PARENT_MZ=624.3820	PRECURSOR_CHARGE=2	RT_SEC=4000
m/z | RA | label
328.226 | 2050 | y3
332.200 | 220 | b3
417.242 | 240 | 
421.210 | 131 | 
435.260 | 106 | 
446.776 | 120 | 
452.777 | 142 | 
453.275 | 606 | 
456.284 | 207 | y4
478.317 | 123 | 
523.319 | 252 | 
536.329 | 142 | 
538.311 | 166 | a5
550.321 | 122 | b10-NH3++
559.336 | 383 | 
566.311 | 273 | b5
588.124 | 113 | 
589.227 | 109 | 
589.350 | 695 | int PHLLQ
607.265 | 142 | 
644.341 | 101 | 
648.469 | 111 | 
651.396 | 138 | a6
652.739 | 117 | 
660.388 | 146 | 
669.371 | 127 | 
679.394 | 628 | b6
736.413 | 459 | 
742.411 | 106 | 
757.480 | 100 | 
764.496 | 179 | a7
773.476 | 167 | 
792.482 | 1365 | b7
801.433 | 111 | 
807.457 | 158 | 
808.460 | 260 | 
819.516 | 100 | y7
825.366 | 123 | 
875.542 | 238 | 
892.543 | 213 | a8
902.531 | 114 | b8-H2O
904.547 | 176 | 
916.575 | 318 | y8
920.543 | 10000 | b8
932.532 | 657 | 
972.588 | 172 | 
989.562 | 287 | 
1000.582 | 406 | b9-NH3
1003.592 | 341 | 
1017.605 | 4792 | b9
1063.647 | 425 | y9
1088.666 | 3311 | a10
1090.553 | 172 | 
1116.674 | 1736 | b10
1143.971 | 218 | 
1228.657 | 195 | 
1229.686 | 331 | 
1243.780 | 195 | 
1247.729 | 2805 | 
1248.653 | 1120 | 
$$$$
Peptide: ALFPHLLQPVL (prob. 99%)
Molecular formula: C62H98N14O13 | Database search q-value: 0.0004 | Protein match: Exportin-2 (CSE1L, P55060) | Residues: 684-694 | Measured neutral mass: 1246.749 Da

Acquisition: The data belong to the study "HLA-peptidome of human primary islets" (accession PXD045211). The sample under study is from Homo sapiens. The samples were not digested with a protease. MS instrument: timsTOF SCP.